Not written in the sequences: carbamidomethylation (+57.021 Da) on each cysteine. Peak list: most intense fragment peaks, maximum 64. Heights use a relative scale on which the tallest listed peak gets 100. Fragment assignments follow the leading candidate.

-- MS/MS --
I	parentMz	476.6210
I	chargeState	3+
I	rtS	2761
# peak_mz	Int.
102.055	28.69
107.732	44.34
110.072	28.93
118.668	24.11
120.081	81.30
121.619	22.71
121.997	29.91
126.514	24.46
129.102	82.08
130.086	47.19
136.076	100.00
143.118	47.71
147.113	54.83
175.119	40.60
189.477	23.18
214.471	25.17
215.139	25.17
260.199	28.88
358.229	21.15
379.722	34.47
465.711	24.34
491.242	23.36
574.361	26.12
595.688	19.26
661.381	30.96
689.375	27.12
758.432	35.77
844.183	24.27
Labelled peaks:
102.06,imm E
129.10,y1-H2O
130.09,y1-NH3
147.11,y1
260.20,y2
379.72,y7^2+
574.36,y5
661.38,y6
758.43,y7
Proposed sequence: KVLESLPSSLNLK [90%]
Modified residues: none
Calculated monoisotopic mass: 1426.8395 Da
Explained intensity: 36%
Bond coverage: 5 of 12
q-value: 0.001
Protein: homoisocitrate dehydrogenase (ASPBRDRAFT_32760, A0A1L9UBG7)
Protein positions: 28-40
Protein's organism: Aspergillus brasiliensis
Observed mass: 1426.841 Da
Order not shown by the fragments: K1-L6, S9-N11

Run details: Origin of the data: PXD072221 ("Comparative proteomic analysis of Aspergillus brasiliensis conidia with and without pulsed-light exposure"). The specimen is from Aspergillus brasiliensis CBS 101740. Sample details: strain: CBS 101740; material: conidia; treatment: pulsed light; dose: 1.24 J/cm2. Digestion of the proteins employed trypsin. Tandem mass spectra were obtained on Q Exactive HF.